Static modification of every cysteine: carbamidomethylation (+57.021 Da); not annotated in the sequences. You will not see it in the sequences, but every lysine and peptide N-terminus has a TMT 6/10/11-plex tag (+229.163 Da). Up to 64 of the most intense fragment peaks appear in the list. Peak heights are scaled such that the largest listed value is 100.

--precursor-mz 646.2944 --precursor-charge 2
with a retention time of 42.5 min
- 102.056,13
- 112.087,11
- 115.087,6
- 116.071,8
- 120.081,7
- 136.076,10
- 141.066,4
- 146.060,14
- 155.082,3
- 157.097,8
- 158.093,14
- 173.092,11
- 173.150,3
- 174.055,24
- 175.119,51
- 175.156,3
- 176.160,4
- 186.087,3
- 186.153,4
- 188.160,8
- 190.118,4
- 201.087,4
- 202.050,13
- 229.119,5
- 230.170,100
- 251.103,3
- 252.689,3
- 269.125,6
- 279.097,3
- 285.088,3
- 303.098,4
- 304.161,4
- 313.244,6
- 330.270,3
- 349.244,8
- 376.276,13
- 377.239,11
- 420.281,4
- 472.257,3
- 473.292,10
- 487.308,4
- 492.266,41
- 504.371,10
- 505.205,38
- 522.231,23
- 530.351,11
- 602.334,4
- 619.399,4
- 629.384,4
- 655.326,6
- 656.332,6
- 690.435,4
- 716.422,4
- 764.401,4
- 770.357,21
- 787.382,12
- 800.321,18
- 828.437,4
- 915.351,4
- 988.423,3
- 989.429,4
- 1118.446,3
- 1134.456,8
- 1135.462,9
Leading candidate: FDYDW(diox)ER, probable, 90%
PTMs: dioxidation on W5 | Calculated monoisotopic mass: 1290.5720 Da | Intensity explained: 57% | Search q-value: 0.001 | Observed mass: 1290.574 Da | Residues the ladder does not order: none
What each peak is:
m/z 102.056: immonium E
m/z 112.087: immonium R-17
m/z 120.081: immonium F
m/z 136.076: immonium Y
m/z 158.093: y1-17
m/z 175.119: y1
m/z 230.170: tag ion
m/z 304.161: y2
m/z 349.244: a1
m/z 377.239: b1
m/z 492.266: b2
m/z 505.205: y3-17
m/z 522.231: y3
m/z 655.326: b3
m/z 770.357: b4
m/z 800.321: y5
m/z 915.351: y6
m/z 988.423: b5

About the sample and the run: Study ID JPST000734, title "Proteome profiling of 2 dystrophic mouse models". The sample was obtained from Mus musculus. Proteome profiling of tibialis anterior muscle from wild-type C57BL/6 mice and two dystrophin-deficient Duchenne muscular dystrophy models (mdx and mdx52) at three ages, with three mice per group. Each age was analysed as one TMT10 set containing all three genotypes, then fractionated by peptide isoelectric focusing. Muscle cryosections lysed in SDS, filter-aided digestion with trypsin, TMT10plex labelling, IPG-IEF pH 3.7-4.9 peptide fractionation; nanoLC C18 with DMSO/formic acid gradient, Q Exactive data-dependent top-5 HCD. The protease here was trypsin. The mass spectrometer used was Q Exactive, with HCD as the fragmentation method.